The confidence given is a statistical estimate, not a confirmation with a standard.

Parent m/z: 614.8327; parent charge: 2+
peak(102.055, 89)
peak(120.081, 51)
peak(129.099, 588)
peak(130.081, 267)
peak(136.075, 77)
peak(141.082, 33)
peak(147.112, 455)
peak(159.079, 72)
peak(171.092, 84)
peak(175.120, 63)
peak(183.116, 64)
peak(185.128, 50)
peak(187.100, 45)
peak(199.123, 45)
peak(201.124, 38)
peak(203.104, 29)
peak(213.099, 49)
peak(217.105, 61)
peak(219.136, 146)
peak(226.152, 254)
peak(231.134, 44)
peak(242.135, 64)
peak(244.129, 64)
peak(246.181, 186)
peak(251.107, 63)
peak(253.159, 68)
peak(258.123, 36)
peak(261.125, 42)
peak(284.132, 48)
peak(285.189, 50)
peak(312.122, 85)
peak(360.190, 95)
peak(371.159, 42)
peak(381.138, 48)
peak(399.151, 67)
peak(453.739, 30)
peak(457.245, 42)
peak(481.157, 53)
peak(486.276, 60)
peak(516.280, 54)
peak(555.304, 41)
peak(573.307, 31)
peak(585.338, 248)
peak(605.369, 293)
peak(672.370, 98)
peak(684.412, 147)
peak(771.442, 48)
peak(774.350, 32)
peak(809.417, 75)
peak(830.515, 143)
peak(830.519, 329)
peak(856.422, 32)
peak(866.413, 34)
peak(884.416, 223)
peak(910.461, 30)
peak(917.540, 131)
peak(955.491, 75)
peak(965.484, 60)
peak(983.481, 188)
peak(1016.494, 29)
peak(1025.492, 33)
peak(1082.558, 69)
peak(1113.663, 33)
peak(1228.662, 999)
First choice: [Gln->pyro-Glu]-QEASPKPYVVK
ID confidence: high
Could also be: none
Modifications: cyclisation to pyroglutamate on the N-terminus | Elemental formula: C57H89N13O17 | Calculated monoisotopic mass: 1227.6499 Da | Precursor error: +0.7 ppm | Intensity explained: 53% | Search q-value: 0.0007 | Order not shown by the fragments: Q1-A3, P5-K6, P7-Y8
Ions assigned: imm E = 102.055, imm Y = 136.075, y1 = 147.112, y2 = 246.181, b3 = 312.122, int(PYV) = 360.190, a4 = 371.159, b4-H2O = 381.138, b4 = 399.151, y9-NH3 2+ = 486.276, int(PKPYV) = 585.338, y5 = 605.369, int(PKPYVV) = 684.412, y7 = 830.515, a8 = 856.422, b8-H2O = 866.413, b8 = 884.416, y8 = 917.540, a9 = 955.491, b9-H2O = 965.484, b9 = 983.481, b10 = 1082.558, parent = 1228.662

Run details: The digesting enzyme was trypsin.